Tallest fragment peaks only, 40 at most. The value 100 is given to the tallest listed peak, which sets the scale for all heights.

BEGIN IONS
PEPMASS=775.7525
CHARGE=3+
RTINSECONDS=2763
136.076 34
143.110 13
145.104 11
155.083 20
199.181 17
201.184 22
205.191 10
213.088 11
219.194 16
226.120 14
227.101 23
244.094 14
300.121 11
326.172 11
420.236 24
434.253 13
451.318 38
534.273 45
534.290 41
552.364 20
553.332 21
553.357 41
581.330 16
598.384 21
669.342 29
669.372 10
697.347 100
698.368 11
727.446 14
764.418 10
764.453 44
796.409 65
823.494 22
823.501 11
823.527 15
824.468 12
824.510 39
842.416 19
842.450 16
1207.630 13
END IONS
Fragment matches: 136.076 -> imm Y, 326.172 -> y6-NH3++, 434.253 -> b1+, 553.332 -> a2+, 553.357 -> y5+, 581.330 -> b2+, 842.450 -> b4+, 1207.630 -> y11+
Ranked matches: {"(itraq8)-EFFNYLPLSNQDPAPIR": 0.90}
Modified residues: an iTRAQ 8-plex tag on the N-terminus
Precursor mass error: +10.7 ppm
Share of listed intensity explained: 18%
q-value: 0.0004
Protein: Propionyl-CoA carboxylase beta chain, mitochondrial (PCCB, A0ABI7ZH36)
Location: 365-381
Measured neutral mass: 2324.236 Da
Residues whose order the peaks leave open: F3-N4, Y5-L6, P7-D12, P13-R17

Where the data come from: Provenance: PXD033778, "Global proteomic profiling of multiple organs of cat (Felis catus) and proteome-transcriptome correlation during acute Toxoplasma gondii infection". The sample originates from Felis catus. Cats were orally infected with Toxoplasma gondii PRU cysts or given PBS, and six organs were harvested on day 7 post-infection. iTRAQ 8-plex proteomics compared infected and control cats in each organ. The sample: time: 7 days post-infection. Digestion enzyme: trypsin. Instrument for these spectra: TripleTOF 5600.